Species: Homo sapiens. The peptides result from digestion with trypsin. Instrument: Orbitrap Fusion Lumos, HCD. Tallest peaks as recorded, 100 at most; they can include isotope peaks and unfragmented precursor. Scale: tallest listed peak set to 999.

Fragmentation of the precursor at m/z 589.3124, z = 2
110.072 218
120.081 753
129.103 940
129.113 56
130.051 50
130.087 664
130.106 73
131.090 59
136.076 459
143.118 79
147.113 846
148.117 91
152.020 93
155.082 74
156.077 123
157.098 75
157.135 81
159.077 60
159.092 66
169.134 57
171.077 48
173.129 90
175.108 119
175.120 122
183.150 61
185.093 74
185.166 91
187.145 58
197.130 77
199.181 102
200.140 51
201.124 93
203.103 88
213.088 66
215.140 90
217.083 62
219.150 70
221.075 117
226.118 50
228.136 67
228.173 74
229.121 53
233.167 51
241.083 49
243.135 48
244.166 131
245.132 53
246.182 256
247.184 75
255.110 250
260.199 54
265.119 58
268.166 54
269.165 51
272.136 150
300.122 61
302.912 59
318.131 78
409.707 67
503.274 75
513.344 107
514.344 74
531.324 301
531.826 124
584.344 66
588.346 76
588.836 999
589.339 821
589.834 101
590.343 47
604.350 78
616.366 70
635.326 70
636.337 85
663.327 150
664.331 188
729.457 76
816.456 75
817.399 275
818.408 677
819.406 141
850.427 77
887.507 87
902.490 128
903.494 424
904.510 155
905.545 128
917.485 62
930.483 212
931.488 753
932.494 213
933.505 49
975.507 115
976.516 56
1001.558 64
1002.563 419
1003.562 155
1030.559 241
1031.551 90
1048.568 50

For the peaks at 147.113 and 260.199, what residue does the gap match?
For a gap of 113.086, the match is leucine or isoleucine (L/I), with residue mass 113.084.

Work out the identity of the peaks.
129.103 y1-H2O; 147.113 y1; 130.087 y1-NH3; 175.108 a2; 975.507 y8; 148.117 y1 isotope; 203.103 b2; 318.131 b3; 729.457 y6; 503.274 y4; 185.093 b2-H2O; 616.366 y5; 300.122 b3-H2O; 131.090 y1-NH3 isotope; 976.516 y8 isotope; 260.199 y2

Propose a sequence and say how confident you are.
TTDMILNEIK 99%